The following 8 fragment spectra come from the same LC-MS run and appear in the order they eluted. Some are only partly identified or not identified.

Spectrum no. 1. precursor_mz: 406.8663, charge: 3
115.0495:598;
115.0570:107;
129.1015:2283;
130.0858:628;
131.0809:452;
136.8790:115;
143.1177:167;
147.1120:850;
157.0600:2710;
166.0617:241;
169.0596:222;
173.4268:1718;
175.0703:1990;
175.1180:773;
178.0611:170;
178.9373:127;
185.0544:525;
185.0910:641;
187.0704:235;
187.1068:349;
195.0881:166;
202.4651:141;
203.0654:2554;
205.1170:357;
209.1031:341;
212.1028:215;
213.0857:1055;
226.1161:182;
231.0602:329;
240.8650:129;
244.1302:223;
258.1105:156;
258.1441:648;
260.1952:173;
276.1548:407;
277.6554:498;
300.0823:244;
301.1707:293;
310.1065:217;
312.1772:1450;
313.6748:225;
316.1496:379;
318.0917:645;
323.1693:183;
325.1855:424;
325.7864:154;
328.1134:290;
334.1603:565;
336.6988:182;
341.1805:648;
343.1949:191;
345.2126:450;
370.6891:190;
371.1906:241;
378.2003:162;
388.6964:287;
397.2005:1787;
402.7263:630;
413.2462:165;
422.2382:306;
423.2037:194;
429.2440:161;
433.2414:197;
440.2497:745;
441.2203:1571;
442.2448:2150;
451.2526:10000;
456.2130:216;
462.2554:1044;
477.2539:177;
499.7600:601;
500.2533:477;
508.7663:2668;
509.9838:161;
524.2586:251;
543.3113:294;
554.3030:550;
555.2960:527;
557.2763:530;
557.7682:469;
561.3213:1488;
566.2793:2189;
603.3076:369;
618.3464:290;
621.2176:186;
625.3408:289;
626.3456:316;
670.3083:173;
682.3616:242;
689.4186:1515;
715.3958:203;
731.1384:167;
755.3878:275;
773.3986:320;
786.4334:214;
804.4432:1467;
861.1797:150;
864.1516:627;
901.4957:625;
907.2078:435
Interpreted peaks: y1 +K 147.1120, y2 +E 276.1548, y3 +K[Carboxymethyl] 462.2554, y4 +V 561.3213, y5 +K 689.4186, y5++ 345.2126, y6 +D 804.4432, y6++ 402.7263, y7 +P 901.4957, y7++ 451.2526, y7+++ 301.1707, y8++ +D 508.7663, y9++ +D 566.2793, b2 +SD 203.0654, b3 +D 318.0917, y1-H2O 129.1015, y1-NH3 130.0858, y2-H2O 258.1441, y4-H2O 543.3113, y5-NH3++ 336.6988, y6-H2O 786.4334, y7-H2O++ 442.2448, y8-H2O++ 499.7600, y8-NH3++ 500.2533, y9-H2O++ 557.2763, y9-NH3++ 557.7682, b2-H2O 185.0544, b3-H2O 300.0823, a2 175.0703, internal DP-CO 185.0910, internal DP 213.0857, internal DD 231.0602, internal DK 244.1302, internal K[Carboxymethyl]E 316.1496, internal DDP 328.1134, internal PDK 341.1805, internal DKV 343.1949, internal PDKV 440.2497, internal PDKVK[Carboxymethyl] 626.3456, internal PDKVK[Carboxymethyl]E 755.3878
Candidate: SDDPDKVK[Carboxymethyl]EK
P(correct): 75%
Next best: n/a

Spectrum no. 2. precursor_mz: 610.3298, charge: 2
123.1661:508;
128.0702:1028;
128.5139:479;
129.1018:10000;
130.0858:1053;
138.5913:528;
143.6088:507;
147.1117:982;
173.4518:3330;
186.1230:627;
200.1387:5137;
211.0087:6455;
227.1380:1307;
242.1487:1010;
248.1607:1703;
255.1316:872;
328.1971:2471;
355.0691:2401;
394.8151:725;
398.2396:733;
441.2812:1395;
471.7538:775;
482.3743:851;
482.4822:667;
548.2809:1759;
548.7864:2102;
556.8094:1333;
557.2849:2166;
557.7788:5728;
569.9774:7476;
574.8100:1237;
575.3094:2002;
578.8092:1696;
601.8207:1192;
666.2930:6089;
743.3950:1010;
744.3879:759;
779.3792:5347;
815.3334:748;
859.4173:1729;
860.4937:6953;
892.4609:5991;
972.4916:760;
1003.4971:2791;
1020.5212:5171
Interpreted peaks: y1 +K 147.1117, y2 +T 248.1607, y6 666.2930, y7 +I 779.3792, y8 +L 892.4609, y9 +Q 1020.5212, y10++ +K 574.8100, b2 +AK 200.1387, b3 +Q 328.1971, b4 +L 441.2812, b9 972.4916, y1-H2O 129.1018, y1-NH3 130.0858, y9-NH3 1003.4971, prec-NH3++ 601.8207
Candidate: AKQLISSS[Formyl]ETK
P(correct): 30%
Next best: AKQLIS[Formyl]SSETK (prob. 30%); AKQLISS[Formyl]SETK (prob. 30%)

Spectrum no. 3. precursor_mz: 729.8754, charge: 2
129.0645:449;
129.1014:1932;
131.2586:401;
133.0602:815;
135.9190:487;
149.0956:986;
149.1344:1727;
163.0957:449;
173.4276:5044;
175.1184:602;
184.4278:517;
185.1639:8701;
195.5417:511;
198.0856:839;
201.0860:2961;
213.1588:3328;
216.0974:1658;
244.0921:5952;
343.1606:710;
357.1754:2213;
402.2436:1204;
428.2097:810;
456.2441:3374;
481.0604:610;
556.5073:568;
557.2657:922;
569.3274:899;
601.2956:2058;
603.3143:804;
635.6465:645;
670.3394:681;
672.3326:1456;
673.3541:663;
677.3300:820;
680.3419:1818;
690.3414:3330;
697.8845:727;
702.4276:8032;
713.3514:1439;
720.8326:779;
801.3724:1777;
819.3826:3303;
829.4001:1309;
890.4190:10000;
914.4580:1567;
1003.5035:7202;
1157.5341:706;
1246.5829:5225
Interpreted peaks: y7 603.3143, y8 +S 690.3414, y9 +E 819.3826, y10 +A 890.4190, y11 +I 1003.5035, y13 +N[Deamidated]Q 1246.5829, y14++ +I 680.3419, b2 +VI 213.1588, b4 +N[Deamidated]Q 456.2441, b5 +I 569.3274, y2-H2O 201.0860, y4-H2O 343.1606, y8-H2O 672.3326, y9-H2O 801.3724, a2 185.1639, internal GA 129.0645, internal N[Deamidated]Q-CO 216.0974, internal N[Deamidated]Q 244.0921, internal IN[Deamidated]Q 357.1754, internal N[Deamidated]QIA 428.2097
Candidate: VIN[Deamidated]QIAESKGGAAEA
P(correct): 95%
Next best: VINQ[Deamidated]IAESKGGAAEA (prob. 5%)

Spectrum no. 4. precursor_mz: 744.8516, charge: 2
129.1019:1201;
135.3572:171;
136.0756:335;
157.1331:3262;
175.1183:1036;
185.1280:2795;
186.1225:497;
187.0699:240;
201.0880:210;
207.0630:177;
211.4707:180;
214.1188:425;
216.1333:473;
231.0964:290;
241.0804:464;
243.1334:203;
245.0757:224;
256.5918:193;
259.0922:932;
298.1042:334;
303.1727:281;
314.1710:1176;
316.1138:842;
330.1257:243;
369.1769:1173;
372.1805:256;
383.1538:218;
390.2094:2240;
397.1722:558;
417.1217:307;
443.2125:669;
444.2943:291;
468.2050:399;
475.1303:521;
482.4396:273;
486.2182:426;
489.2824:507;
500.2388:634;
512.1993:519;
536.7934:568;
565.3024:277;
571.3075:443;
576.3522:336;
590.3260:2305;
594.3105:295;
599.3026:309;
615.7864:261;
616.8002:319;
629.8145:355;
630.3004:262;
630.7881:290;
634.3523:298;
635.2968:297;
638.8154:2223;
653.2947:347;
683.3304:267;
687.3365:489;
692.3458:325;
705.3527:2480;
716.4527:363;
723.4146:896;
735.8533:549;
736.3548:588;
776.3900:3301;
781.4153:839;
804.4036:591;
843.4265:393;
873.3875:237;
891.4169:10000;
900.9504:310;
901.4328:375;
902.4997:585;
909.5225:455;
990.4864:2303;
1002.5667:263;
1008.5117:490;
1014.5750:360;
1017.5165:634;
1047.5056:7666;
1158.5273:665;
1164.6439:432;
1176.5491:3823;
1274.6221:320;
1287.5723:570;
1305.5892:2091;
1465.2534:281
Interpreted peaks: y1 +R 175.1183, y5 576.3522, y6 +F 723.4146, y7 +K[Carboxymethyl] 909.5225, y8++ +Y 536.7934, y9++ +D 594.3105, y11++ +AD 687.3365, b2 +DA 187.0699, b4 +DD 417.1217, prec-H2O++ 735.8533, Imm-Y 136.0756, prec-H2O++ isotope 736.3548
Candidate: DADDYK[Carboxymethyl]FSVSKR
P(correct): 20%
Next best: DADDYKFSVSK[Carboxymethyl]R (prob. 20%)

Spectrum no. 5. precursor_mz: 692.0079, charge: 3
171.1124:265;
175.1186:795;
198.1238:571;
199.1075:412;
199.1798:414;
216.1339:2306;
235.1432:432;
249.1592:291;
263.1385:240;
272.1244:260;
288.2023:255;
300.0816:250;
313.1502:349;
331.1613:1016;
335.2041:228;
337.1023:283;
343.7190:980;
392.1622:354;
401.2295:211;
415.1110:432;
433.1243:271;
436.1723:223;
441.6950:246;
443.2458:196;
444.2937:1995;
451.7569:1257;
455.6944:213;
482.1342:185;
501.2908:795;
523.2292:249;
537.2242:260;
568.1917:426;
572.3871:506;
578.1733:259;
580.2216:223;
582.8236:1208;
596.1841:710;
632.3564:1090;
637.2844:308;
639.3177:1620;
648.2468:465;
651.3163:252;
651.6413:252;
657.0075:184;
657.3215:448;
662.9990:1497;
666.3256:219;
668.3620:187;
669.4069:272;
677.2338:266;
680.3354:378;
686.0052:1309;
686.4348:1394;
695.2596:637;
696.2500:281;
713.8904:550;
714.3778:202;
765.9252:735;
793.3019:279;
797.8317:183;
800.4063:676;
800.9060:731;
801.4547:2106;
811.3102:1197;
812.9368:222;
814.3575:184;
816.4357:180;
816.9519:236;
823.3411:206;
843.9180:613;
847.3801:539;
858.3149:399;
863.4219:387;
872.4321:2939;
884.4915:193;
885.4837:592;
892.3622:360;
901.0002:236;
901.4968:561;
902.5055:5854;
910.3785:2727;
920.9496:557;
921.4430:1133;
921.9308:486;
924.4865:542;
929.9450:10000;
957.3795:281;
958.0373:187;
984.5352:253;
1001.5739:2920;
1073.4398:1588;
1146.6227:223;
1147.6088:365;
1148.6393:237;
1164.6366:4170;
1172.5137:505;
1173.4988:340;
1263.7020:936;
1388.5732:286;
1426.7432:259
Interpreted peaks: no ion series assigned
Candidate: no reliable match

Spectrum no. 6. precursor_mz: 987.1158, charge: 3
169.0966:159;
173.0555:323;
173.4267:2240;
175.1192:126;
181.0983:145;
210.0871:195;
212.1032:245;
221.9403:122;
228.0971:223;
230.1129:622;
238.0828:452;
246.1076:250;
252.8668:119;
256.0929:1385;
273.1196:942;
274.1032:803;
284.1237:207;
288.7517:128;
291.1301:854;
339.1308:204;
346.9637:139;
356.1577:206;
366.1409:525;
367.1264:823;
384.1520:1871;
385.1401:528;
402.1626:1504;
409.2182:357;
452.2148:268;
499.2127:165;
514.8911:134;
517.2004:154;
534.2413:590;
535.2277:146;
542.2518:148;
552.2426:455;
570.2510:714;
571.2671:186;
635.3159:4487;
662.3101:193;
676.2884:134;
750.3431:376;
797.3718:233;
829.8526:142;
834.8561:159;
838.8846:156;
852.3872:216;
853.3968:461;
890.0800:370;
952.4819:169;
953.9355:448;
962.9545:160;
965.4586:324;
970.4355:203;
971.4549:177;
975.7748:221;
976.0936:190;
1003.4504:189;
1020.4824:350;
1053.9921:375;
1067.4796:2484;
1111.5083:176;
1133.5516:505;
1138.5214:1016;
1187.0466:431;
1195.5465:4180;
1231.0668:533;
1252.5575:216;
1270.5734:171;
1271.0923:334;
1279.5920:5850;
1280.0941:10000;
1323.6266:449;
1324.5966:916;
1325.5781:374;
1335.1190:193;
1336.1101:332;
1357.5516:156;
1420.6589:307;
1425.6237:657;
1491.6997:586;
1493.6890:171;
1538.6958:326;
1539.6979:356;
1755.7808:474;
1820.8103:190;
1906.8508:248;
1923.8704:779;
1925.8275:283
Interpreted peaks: y1 +R 175.1192, y3 +YA 409.2182, y5 +PE 635.3159, y6 +D 750.3431, y8 +GY 970.4355, y9 +P 1067.4796, y9++ 534.2413, y10 +A 1138.5214, y12 +GE 1324.5966, y13 +T 1425.6237, y14 +I 1538.6958, y18 1906.8508, y18++ 953.9355, y19++ +V 1003.4504, y20++ +T 1053.9921, y21++ +D 1111.5083, y23++ +PA 1195.5465, y24++ +A 1231.0668, y25++ +P 1279.5920, b2 +N[Deamidated]G 173.0555, b3 +T 274.1032, b4 +Q 402.1626, b5 +P 499.2127, b6 +A 570.2510, y23-NH3++ 1187.0466, y25-H2O++ 1270.5734, y25-NH3++ 1271.0923, y26-NH3++ 1335.1190, b3-H2O 256.0929, b4-H2O 384.1520, b4-NH3 385.1401, b6-H2O 552.2426, a3 246.1076, internal PA 169.0966, internal TQ-H2O 212.1032, internal TQ 230.1129, internal PAD 284.1237, internal PAPAD 452.2148, y25++ isotope 1280.0941, y14 isotope 1539.6979
Candidate: N[Deamidated]GTQPAPADTVSSGHITGEAPGYDPEYAR
P(correct): 98%
Next best: n/a

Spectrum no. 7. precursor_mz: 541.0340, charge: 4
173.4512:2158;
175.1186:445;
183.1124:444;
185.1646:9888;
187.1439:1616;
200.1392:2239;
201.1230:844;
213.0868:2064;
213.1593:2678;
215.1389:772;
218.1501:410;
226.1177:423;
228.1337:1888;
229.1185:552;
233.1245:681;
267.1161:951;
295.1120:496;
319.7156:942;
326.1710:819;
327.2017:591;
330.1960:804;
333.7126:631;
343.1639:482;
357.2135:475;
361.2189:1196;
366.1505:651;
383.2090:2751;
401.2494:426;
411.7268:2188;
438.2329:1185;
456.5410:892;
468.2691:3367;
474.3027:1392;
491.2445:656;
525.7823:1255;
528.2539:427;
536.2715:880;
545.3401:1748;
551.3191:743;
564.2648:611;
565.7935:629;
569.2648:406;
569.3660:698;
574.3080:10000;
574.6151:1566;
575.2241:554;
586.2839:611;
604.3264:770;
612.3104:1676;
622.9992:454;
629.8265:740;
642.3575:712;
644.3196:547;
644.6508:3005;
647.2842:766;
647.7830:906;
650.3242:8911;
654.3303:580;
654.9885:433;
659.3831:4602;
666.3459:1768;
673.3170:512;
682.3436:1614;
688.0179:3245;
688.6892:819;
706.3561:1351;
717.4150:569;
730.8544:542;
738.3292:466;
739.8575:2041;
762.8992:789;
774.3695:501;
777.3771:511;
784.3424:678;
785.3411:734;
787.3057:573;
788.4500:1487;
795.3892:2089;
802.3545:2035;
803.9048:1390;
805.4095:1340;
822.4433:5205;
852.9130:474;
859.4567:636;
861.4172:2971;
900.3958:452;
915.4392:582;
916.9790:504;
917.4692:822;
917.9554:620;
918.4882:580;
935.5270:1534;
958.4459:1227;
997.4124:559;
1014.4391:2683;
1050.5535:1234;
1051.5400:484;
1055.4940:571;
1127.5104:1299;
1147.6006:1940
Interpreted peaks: y1 +R 175.1186, y2 +K[Carboxymethyl] 361.2189, y3 +I 474.3027, y4 +A 545.3401, y5 +N 659.3831, y5++ 330.1960, y6 +Y 822.4433, y6++ 411.7268, y7 +I 935.5270, y7++ 468.2691, y8 +D 1050.5535, y8++ 525.7823, y9 +P 1147.6006, y9++ 574.3080, y9+++ 383.2090, y11++ +SE 682.3436, y12++ +D 739.8575, y13++ +K 803.9048, y13+++ 536.2715, y14++ +D 861.4172, y14+++ 574.6151, y15++ +L 917.9554, y15+++ 612.3104, y16+++ +N 650.3242, y17+++ +I 688.0179, b2 +VI 213.1593, b3 +N 327.2017, y5-NH3 642.3575, y9-NH3++ 565.7935, y10-H2O++ 629.8265, y12-H2O++ 730.8544, y13-NH3++ 795.3892, y14-NH3++ 852.9130, a2 185.1646, internal IN-CO 200.1392, internal LD-CO 201.1230, internal PD 213.0868, internal IN 228.1337, internal LD 229.1185, internal PDI 326.1710, internal LDK 357.2135
Candidate: VINLDKDSEPDIYNAIK[Carboxymethyl]R
P(correct): 75%
Next best: n/a

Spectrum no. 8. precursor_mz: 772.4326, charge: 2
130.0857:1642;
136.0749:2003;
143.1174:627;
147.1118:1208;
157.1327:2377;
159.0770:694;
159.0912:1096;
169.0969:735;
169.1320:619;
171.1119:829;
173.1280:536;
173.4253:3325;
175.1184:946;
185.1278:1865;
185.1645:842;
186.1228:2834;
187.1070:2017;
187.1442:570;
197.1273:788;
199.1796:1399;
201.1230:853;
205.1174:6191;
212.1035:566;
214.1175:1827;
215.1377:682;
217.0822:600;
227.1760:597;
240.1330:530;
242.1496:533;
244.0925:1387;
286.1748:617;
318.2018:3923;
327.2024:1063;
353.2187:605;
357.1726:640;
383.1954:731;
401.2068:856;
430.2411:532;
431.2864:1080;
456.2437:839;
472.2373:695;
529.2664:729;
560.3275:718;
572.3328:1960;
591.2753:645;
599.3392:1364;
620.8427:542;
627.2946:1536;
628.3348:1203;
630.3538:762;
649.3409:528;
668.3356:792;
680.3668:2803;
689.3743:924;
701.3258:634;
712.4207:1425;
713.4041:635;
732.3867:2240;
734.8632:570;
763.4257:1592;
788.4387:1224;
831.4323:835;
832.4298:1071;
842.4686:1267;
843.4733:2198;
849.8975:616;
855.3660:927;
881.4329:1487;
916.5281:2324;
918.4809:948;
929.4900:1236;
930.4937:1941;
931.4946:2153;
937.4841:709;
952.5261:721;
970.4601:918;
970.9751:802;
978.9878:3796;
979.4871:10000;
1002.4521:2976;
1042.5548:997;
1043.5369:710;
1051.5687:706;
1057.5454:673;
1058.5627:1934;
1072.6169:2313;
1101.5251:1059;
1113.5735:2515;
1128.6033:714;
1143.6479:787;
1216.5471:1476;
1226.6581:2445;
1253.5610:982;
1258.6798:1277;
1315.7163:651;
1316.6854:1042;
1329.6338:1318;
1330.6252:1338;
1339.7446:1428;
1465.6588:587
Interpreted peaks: no ion series assigned
Candidate: no peptide assigned

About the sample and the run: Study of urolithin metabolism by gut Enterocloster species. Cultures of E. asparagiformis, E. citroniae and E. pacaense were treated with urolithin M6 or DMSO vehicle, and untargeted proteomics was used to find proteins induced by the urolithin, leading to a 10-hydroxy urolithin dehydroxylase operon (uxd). Experimental condition: material: cell lysate; treatment: vehicle (DMSO); time: 4 h. The enzyme used for digestion was trypsin. Acquisition was done on Orbitrap Fusion.